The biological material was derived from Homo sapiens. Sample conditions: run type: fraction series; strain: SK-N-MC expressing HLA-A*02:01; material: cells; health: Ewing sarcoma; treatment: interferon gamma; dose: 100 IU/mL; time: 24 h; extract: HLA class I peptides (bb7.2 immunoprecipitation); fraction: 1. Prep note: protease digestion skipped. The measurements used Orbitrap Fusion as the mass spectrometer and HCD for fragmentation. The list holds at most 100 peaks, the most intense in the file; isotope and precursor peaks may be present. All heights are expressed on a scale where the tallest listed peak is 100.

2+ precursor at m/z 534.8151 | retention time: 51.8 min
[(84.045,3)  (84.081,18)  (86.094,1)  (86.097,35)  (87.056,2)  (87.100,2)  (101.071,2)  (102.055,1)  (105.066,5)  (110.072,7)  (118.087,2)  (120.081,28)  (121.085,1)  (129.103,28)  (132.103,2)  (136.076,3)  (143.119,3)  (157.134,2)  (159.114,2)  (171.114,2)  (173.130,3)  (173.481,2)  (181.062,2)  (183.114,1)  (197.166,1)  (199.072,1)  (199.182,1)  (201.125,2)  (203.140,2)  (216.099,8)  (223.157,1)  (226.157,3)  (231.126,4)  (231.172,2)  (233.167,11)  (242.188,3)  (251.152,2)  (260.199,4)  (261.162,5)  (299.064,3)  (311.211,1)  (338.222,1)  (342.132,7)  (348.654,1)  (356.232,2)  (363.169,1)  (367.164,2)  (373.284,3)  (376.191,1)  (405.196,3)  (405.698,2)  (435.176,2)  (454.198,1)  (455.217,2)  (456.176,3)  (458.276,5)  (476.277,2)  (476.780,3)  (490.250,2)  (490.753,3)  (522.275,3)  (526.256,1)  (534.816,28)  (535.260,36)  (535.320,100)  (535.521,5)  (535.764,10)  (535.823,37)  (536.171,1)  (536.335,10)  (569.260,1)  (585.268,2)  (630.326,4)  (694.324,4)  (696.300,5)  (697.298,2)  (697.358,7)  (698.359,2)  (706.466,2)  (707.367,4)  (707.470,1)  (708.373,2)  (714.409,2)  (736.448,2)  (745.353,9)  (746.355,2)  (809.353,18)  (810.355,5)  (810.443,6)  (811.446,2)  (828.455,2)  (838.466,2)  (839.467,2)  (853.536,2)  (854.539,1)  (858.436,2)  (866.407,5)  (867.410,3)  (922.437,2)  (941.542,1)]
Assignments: 118.09 -> y(1), 231.17 -> y(2), 706.47 -> y(6), 853.54 -> y(7), 216.10 -> b(2), 363.17 -> b(3), 838.47 -> b(7), 476.28 -> b(8)++, 199.07 -> b(2)-NH3, 707.37 -> b(6)-H2O, 534.82 -> p++, 84.05 -> immonium Q-NH3, 84.08 -> immonium K-NH3, 86.10 -> immonium L/I, 101.07 -> immonium Q, 110.07 -> immonium H, 120.08 -> immonium F, 87.10 -> immonium L/I M+1, 121.09 -> immonium F M+1, 476.78 -> b(8)++ M+1, 707.47 -> y(6) M+1, 708.37 -> b(6)-H2O M+1, 839.47 -> b(7) M+1, 854.54 -> y(7) M+1
Assignment: SQFPKHLIV
Reliability: 0.70
Neutral mass: 1067.616 Da